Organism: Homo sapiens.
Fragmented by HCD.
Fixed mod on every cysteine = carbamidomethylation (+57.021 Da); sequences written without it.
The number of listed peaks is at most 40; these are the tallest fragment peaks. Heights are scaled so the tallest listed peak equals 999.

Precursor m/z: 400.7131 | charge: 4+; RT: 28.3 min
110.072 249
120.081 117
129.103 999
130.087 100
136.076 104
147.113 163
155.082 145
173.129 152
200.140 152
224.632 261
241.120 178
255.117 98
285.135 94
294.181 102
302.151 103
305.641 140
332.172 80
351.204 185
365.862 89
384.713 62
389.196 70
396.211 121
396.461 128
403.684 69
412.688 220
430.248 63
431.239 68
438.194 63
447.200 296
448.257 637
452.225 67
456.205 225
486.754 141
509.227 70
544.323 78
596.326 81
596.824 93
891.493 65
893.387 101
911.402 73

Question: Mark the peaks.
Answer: y1 147.11, y2 294.18, y3 351.20, y4 448.26, y4++ 224.63, y8 891.49, b2 285.14, b4 509.23, b4++ 255.12, b5++ 305.64, b7++ 412.69, b8 911.40, b8++ 456.21, y1-H2O 129.10, y1-NH3 130.09, y4-H2O 430.25, b7-H2O++ 403.68, b8-H2O 893.39, b8-H2O++ 447.20, prec-H2O++++ 396.21, prec-NH3++++ 396.46, internal-PG 155.08, internal-PGF 302.15, Imm-H 110.07, Imm-F 120.08

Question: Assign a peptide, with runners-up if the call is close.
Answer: HFSHTVDSLKPGFK (confidence 99%)

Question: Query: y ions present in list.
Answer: y1, y2, y3, y4 and y8.

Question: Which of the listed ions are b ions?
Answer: b2, b4, b5, b7 and b8.

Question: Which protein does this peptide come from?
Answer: Serpin B11 (SERPINB11, Q96P15), residues 59 to 72.